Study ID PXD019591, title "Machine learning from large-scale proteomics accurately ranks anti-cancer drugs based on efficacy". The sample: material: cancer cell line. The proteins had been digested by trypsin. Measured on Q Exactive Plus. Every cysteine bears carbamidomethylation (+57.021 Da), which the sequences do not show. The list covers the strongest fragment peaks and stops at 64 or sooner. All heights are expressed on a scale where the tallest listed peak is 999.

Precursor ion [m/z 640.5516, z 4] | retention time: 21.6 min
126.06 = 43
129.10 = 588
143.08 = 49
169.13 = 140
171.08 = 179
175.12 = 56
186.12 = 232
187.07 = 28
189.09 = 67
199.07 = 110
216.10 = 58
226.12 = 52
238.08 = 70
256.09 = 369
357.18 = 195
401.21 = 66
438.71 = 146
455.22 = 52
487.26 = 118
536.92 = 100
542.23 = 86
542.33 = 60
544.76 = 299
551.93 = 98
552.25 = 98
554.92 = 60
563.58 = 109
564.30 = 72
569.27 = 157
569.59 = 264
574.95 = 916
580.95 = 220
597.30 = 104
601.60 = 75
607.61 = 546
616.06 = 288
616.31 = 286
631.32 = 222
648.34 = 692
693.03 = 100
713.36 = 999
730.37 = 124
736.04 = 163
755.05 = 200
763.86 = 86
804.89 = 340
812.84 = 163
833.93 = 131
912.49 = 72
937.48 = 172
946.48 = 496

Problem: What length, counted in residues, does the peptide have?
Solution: Its length is 24 residues.

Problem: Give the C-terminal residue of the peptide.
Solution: Arginine, symbol R.

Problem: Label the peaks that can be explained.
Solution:
175.12  y1 +R
487.26  y4 +SQP
616.31  y5 +E
713.36  y6 +P
357.18  y6²⁺
912.49  y8 +AK
564.30  y10²⁺ +SQ
648.34  y12²⁺ +PA
833.93  y16²⁺
946.48  y18²⁺ +PQ
631.32  y18³⁺
693.03  y20³⁺ +GK
736.04  y21³⁺ +E
755.05  y22³⁺ +G
937.48  y18-H2O²⁺
199.07  b2-H3PO4
256.09  b3-H3PO4
616.06  precursor-H3PO4⁴⁺
186.12  int. GK
187.07  int. EG
216.10  int. SQ
226.12  int. PQ
455.22  int. PASQA
597.30  int. PQGEGK

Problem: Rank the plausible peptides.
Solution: S(ph)EGEGKPQGEGKPASQAKPESQPR (confident, 99%)

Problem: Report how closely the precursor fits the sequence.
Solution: The calculated m/z is 640.5513, so the error is +0.4 ppm.

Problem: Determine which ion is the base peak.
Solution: The ion y6 accounts for m/z 713.36: the last 6 residues (PESQPR), charge 1+.

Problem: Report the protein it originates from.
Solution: Transcription elongation factor A protein-like 3 (TCEAL3, Q969E4), residues 72 to 95.